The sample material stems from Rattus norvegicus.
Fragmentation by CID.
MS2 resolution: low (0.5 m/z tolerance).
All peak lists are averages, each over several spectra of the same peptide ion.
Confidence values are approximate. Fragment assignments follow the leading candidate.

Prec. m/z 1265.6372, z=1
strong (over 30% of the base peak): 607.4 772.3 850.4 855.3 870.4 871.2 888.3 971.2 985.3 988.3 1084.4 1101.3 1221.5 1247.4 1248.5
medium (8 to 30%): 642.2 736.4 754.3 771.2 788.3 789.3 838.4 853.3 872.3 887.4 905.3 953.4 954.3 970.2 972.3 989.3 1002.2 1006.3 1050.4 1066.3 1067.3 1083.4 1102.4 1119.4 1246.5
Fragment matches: 607.4 y5, 736.4 y6, 850.4 y7, 1050.4 y9, 905.3 b8, 1006.3 b9, 1119.4 b10, 788.3 b7-H2O, 887.4 b8-H2O, 988.3 b9-H2O, 1101.3 b10-H2O, 1102.4 b10-H2O 13C
Shortlist:
- TNAENEFVTIK, 99%
Modifications: none
Elemental formula: C55H88N14O20
Source protein: Keratin, type II cytoskeletal 1 (Krt1, Q6IMF3)
Location: 277-287
Taxon: Rattus norvegicus
Order taken from the database: T1-N2, A3-E4, F7-V8